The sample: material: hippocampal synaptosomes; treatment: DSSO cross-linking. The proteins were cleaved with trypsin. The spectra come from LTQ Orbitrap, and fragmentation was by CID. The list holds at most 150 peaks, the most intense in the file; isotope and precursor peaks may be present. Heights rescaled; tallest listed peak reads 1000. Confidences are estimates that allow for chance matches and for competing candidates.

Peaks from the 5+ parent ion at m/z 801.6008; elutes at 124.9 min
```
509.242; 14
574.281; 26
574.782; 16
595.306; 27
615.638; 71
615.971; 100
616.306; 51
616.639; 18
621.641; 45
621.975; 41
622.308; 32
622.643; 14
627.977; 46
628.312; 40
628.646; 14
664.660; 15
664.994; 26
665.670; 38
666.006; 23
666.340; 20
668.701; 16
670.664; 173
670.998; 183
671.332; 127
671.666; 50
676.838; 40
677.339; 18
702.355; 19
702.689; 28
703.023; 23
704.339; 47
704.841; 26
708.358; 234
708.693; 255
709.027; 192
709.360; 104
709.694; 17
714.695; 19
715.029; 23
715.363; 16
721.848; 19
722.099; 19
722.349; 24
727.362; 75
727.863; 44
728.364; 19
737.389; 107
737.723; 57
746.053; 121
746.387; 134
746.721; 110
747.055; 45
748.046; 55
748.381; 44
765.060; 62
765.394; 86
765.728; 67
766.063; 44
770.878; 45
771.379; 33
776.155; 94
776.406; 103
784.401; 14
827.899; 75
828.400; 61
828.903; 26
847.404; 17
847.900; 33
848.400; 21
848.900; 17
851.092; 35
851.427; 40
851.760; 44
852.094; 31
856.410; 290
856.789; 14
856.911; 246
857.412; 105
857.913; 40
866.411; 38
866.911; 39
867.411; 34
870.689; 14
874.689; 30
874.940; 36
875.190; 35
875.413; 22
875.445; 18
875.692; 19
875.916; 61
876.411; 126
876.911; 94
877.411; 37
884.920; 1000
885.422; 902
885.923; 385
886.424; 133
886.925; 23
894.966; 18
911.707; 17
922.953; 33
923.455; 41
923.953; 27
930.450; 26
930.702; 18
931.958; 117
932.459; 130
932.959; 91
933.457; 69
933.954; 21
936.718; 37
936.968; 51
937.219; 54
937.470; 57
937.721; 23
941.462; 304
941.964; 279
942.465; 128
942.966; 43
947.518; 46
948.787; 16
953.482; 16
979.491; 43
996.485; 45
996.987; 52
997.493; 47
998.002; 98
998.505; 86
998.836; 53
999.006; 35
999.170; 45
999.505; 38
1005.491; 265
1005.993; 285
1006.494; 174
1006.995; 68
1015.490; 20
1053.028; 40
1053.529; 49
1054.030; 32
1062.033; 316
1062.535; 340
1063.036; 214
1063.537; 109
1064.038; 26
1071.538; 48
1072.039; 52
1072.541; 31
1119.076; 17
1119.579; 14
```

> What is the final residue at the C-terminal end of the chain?
Arginine (R)

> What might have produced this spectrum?
1. IM(ox)TFPQQREPYSGPTLFLLGGNSTYVQPSHHSEIR - confident, 99%

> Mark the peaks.
595.306 [y10^2]; 676.838 [y11^2 +Y]; 727.362 [y12^2 +T]; 770.878 [y13^2 +S]; 827.899 [y14^2 +N]; 856.410 [y15^2 +G]; 884.920 [y16^2 +G]; 941.462 [y17^2 +L]; 627.977 [y17^3]; 998.002 [y18^2 +L]; 665.670 [y18^3]; 1071.538 [y19^2 +F]; 714.695 [y19^3]; 509.242 [b4]; 574.281 [b9^2]; 704.339 [b11^2 +PY]; 875.413 [b15^2]; 931.958 [b16^2 +L]; 1005.491 [b17^2 +F]; 1062.033 [b18^2 +L]; 847.900 [y15-NH3^2]; 875.916 [y16-H2O^2]; 876.411 [y16-NH3^2]; 866.411 [b15-H2O^2]; 922.953 [b16-H2O^2]; 996.485 [b17-H2O^2]; 1053.028 [b18-H2O^2]; 574.782 [b9^2 13C]; 628.312 [y17^3 13C]; 628.646 [y17^3 13C2]; 666.006 [y18^3 13C]; 666.340 [y18^3 13C2]; 677.339 [y11^2 13C]; 704.841 [b11^2 13C]; 715.029 [y19^3 13C]; 715.363 [y19^3 13C2]; 727.863 [y12^2 13C]; 728.364 [y12^2 13C2]; 771.379 [y13^2 13C]; 828.400 [y14^2 13C]; 828.903 [y14^2 13C2]; 848.400 [y15-NH3^2 13C]; 848.900 [y15-NH3^2 13C2]; 856.911 [y15^2 13C]; 857.412 [y15^2 13C2]; 857.913 [y15^2 13C3]; 866.911 [b15-H2O^2 13C]; 867.411 [b15-H2O^2 13C2]; 876.911 [y16-NH3^2 13C]; 877.411 [y16-NH3^2 13C2]; 885.422 [y16^2 13C]; 885.923 [y16^2 13C2]; 886.424 [y16^2 13C3]; 923.455 [b16-H2O^2 13C]; 923.953 [b16-H2O^2 13C2]; 932.459 [b16^2 13C]; 932.959 [b16^2 13C2]; 933.457 [b16^2 13C3]; 941.964 [y17^2 13C]; 942.465 [y17^2 13C2]; 942.966 [y17^2 13C3]; 996.987 [b17-H2O^2 13C]; 997.493 [b17-H2O^2 13C2]; 998.505 [y18^2 13C]; 999.006 [y18^2 13C2]; 999.505 [y18^2 13C3]; 1005.993 [b17^2 13C]; 1006.494 [b17^2 13C2]; 1006.995 [b17^2 13C3]; 1053.529 [b18-H2O^2 13C]; 1054.030 [b18-H2O^2 13C2]; 1062.535 [b18^2 13C]; 1063.036 [b18^2 13C2]; 1063.537 [b18^2 13C3]; 1072.039 [y19^2 13C]; 1072.541 [y19^2 13C2]

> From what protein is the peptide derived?
sn-1-specific diacylglycerol lipase ABHD11 (Abhd11, Q8K4F5), residues 238 to 272.

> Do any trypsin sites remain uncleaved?
Yes: after R8 (1 in all).

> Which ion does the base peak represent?
The peak at m/z 884.920 is assigned to y16^2, which represents the last 16 residues (GGNSTYVQPSHHSEIR), charge 2+.

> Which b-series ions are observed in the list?
b4, b9, b11, b15, b16, b17 and b18.